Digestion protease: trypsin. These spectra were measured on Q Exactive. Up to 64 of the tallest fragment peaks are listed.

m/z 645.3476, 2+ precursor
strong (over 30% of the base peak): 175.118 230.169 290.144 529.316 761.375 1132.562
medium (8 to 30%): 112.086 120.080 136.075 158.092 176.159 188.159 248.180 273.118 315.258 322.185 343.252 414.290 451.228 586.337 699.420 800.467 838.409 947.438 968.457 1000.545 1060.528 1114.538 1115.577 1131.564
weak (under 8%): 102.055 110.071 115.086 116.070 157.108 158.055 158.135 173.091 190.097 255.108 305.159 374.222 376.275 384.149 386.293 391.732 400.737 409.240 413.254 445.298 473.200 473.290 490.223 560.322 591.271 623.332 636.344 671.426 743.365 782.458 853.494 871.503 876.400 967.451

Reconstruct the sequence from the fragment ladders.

The 2+ precursor at m/z 645.3476 corresponds to a neutral mass of 1288.681 Da.

y series, read from the C-terminus, starting from water plus a proton (19.018):
y1 175.118: +156.100 = R
y2 290.144: +115.026 = D
y4 490.223: +200.079 = maybe A + E; order not shown
y5 591.271: +101.048 = T
y7 761.375: +170.104 = maybe A + V, or G + L/I; order not shown
y8 876.400: +115.025 = D
y9 947.438: +71.038 = A
Step from the last y ion to MH+: 342.25 = L/I with the terminal +229.16

b-ion ladder, read starting at the N-terminus, from a single proton (1.007):
b1 343.252: +342.245 = L/I with the terminal +229.16
b2 414.290: +71.038 = A
b3 529.316: +115.026 = D
b4 586.337: +57.021 = G
b5 699.420: +113.083 = L/I
b6 800.467: +101.047 = T
b7 871.503: +71.036 = A
b8 1000.545: +129.042 = E
b9 1115.577: +115.032 = D
MH+ minus water minus the last b ion: 156.10 = R

Record: peptide [TMT6plex]-IADGLTAEDR, matched; mass 1288.683 Da, calculated. These steps cannot tell L from I.

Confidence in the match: confident, 99%
Assigned peaks:
102.055: imm E
112.086: imm R-NH3
157.108: y1-H2O+
158.092: y1-NH3+
173.091: int TA
175.118: y1+
230.169: cleaved tag
273.118: y2-NH3+
290.144: y2+
315.258: a1+
343.252: b1+
386.293: a2+
414.290: b2+
473.200: y4-NH3+
490.223: y4+
529.316: b3+
586.337: b4+
591.271: y5+
636.344: precursor-H2O++
671.426: a5+
699.420: b5+
743.365: y7-H2O+
761.375: y7+
782.458: b6-H2O+
800.467: b6+
853.494: b7-H2O+
871.503: b7+
876.400: y8+
947.438: y9+
1000.545: b8+
1115.577: b9+